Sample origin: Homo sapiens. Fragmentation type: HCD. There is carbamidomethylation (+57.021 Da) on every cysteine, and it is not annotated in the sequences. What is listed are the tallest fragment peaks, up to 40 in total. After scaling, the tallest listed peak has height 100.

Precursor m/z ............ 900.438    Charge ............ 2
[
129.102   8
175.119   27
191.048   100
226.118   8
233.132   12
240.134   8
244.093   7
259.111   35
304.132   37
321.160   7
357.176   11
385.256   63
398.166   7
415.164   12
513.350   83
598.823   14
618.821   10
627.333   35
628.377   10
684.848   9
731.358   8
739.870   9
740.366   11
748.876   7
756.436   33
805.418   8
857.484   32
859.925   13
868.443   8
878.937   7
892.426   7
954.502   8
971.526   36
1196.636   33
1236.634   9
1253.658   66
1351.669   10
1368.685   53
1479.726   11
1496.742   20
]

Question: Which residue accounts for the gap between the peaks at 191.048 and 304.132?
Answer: With a residue mass of 113.084, leucine or isoleucine (L/I) matches the gap of 113.084.

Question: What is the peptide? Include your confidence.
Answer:
* [+43.0058]-M[+15.9949]IQDGPQNTGADKPLR, near certain

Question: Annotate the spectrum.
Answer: 191.048 [b1] | 513.350 [y4] | 1253.658 [y12] | 385.256 [y3] | 1368.685 [y13] | 304.132 [b2] | 971.526 [y9] | 627.333 [y12 2+] | 1196.636 [y11] | 756.436 [y7] | 857.484 [y8] | 175.119 [y1] | 1496.742 [y14] | 598.823 [y11 2+] | 415.164 [b3-NH3] | 1479.726 [y14-NH3] | 740.366 [y14-NH3 2+] | 357.176 [internal IQD] | 628.377 [y5] | 618.821 [y12-NH3 2+] | 1351.669 [y13-NH3] | 739.870 [y14-H2O 2+] | 684.848 [y13 2+] | 1236.634 [y12-NH3] | 868.443 [precursor-CH4SO 2+] | 954.502 [y9-NH3] | 240.134 [b2-CH4SO] | 805.418 [y15 2+] | 226.118 [internal PQ] | 748.876 [y14 2+] | 244.093 [internal QD] | 398.166 [internal QDGP]

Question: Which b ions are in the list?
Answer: b1 and b2.

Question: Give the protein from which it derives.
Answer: Far upstream element-binding protein 1 (FUBP1, Q96AE4), residues 221 to 236.

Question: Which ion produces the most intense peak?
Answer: The m/z 191.048 peak is b1, meaning the first residue (M), charge 1+.